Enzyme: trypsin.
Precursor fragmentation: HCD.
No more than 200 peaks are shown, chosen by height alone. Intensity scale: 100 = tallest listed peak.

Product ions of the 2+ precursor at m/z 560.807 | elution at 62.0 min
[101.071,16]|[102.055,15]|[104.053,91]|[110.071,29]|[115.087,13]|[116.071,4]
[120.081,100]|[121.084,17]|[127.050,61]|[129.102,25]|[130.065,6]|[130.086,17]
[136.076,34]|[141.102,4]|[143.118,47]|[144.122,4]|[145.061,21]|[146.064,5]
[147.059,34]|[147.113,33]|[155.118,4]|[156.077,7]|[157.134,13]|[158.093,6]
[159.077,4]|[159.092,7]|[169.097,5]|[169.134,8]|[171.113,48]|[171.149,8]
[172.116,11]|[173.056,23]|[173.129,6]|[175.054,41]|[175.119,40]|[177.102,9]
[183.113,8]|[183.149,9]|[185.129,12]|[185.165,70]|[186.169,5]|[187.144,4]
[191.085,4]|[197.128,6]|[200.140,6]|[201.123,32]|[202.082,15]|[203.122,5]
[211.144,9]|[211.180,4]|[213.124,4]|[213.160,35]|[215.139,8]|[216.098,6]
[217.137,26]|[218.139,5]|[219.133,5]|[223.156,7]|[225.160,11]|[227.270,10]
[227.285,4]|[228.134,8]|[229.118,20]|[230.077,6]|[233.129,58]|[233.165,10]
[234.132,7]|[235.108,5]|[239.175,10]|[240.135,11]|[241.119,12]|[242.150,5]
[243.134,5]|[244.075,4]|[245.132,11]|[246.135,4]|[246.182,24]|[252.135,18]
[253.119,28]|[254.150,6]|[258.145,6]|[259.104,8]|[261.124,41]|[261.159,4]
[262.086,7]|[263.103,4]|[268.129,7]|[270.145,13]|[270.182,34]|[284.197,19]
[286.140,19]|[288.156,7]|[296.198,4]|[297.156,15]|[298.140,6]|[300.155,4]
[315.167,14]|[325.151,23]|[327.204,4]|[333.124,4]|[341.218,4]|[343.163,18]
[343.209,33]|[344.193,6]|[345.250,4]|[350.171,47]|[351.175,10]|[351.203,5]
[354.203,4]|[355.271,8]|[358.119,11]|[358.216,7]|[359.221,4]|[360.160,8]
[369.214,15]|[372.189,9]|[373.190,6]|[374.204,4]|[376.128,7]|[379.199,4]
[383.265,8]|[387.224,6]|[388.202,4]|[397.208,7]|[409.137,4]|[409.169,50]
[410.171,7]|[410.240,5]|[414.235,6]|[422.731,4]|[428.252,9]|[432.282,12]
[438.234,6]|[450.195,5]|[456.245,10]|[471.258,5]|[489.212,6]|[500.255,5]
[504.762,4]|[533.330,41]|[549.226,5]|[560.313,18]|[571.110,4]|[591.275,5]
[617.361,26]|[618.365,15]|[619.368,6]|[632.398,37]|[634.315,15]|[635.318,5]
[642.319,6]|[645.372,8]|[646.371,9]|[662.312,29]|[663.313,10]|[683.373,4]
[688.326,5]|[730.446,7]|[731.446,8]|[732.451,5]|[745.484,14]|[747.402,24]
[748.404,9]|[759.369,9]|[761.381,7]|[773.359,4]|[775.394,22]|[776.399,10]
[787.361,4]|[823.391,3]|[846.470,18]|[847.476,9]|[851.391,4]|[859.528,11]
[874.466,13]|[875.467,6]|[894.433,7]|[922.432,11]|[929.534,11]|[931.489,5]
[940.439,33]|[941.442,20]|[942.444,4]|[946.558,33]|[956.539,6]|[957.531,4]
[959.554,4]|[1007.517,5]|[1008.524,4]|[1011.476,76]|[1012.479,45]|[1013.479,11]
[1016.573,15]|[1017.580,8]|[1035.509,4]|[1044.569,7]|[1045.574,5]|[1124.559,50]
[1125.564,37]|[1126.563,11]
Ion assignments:
- M immonium, 104.053
- y5, 533.330
- b1, 175.054
- y6, 632.398
- a1, 147.059
- y9, 946.558
- y1, 147.113
- y1-H2O, 129.102
- y2, 246.182
- y1-NH3, 130.086
- y7, 745.484
- y4, 432.282
- y8, 859.528
- y9-NH3, 929.534
- b3-H2O, 358.119
- b3, 376.128
- b2, 262.086
- b4, 489.212
- y3, 345.250
- b2-H2O, 244.075
Peptide call: (carb)-MSNLVTSVVK (strong)
PTMs: carbamylation on the N-terminus
Formula: C47H85N13O16S
Cleavages seen: 9 of 9
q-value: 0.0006